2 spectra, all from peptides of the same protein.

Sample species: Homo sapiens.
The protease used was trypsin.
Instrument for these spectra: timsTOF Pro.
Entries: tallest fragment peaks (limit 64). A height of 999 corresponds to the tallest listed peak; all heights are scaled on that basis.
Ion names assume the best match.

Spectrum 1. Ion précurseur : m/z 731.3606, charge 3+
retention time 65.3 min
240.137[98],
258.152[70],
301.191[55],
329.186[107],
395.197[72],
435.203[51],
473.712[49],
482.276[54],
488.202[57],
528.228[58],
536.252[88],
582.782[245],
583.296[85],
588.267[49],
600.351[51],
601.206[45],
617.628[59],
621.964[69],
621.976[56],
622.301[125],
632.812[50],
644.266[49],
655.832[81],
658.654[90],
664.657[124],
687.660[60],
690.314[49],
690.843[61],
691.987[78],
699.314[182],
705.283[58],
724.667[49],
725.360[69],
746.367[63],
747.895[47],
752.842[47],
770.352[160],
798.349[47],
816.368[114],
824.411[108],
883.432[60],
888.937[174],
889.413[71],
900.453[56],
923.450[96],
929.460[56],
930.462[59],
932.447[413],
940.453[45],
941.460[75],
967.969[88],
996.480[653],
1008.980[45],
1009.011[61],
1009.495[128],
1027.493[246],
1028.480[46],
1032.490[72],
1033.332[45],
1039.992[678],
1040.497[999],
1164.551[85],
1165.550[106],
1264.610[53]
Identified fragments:
240.137 b(3)-H2O+
329.186 b(4)+
435.203 y(3)+
488.202 int(SEK[+27.9949]D)
536.252 y(4)+
582.782 y(10)++
583.296 b(11)++
664.657 y(18)+++
699.314 y(5)+
725.360 precursor-H2O+++
746.367 y(13)++
770.352 y(6)+
816.368 b(8)+
824.411 y(14)++
883.432 y(7)+
888.937 y(15)++
923.450 y(16)-H2O++
929.460 b(9)+
930.462 b(9)+ M+1
932.447 y(16)++
940.453 y(8)+
967.969 y(17)++
996.480 y(18)++
1009.495 b(19)++
1027.493 y(9)+
1039.992 y(19)++
1040.497 y(19)++ M+1
1164.551 y(10)+
1165.550 y(10)+ M+1
First choice: ISGASEK[+27.9949]DIVHSGLAYTMER
How sure: 85%
Not ruled out: none found

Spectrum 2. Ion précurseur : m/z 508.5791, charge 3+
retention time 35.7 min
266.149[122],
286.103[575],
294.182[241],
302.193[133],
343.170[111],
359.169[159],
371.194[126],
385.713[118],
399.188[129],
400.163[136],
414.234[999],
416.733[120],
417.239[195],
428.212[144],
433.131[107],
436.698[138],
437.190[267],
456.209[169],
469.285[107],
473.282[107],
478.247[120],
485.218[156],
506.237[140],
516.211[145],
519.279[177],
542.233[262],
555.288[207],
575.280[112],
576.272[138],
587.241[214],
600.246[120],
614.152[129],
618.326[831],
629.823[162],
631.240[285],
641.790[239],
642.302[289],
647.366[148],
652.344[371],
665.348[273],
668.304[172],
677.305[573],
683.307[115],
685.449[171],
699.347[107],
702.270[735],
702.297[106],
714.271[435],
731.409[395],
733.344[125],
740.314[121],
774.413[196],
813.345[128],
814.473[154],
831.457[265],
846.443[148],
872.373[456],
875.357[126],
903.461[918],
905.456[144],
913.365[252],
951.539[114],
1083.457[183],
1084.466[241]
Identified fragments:
294.182 y(2)+
343.170 int(ADR)
359.169 int(PNF)
436.698 b(8)++
485.218 b(9)++
506.237 int(PNFF)
542.233 b(10)++
555.288 y(4)+
575.280 y(9)-H2O++
641.790 y(10)++
652.344 y(5)+
668.304 y(11)-H2O++
677.305 y(11)++
740.314 b(7)-NH3+
872.373 b(8)+
1083.457 b(10)+
1084.466 b(10)+ M+1
First choice: AVADREDDPNFFK
How sure: 98%
Not ruled out: none found

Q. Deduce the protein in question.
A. Glutamate dehydrogenase 1, mitochondrial (GLUD1, P00367).

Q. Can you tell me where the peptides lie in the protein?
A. AVADREDDPNFFK (56-68), ISGASEKDIVHSGLAYTMER (497-516).

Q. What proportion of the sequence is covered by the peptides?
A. Coverage: 33 of 558 residues, 6%.